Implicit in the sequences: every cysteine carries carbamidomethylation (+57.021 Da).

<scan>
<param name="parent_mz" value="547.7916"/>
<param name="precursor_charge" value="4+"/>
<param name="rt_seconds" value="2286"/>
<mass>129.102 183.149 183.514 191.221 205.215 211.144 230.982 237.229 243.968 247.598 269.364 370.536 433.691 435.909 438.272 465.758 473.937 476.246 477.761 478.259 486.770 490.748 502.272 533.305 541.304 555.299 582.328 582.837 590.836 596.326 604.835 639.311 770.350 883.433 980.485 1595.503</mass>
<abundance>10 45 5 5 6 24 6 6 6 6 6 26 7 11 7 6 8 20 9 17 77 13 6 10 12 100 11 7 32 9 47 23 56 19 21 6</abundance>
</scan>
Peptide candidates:
1) TRRRLSSDHVPIMYTNNK, 90%
Mods: none
Formula: C92H154N32O28S
Theoretical neutral mass: 2187.1331 Da
Precursor error: +1.9 ppm
Matched intensity: 77%
From protein: glutamine--fructose-6-phosphate transaminase (isomerizing) (LOC113492741, A0A7E5VD55)
Protein's organism: Trichoplusia ni
Residues whose order the peaks leave open: T1-D8, T15-K18
Fragment ions:
- y4, 476.246
- y5, 639.311
- y6, 770.350
- y7, 883.433
- y8, 980.485
- y8^2+, 490.748
- b8^2+, 486.770
- b9^2+, 555.299
- b9^3+, 370.536
- b10^2+, 604.835
- b11^3+, 435.909
- y1-H2O, 129.102
- b8-H2O^2+, 477.761
- b8-NH3^2+, 478.259
- b10-NH3^2+, 596.326
- int. PI-CO, 183.149
- int. PI, 211.144

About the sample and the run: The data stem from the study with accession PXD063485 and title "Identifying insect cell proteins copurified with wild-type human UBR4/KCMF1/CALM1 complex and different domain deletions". The sample material stems from Trichoplusia ni. Sample details: strain: High Five cells; material: purified recombinant human UBR4/KCMF1/CALM1 complex with copurified insect proteins; extract: HisTrap affinity and size-exclusion purification. Peptides were generated by digestion with trypsin. Recorded with HCD fragmentation (instrument: Orbitrap Exploris 480).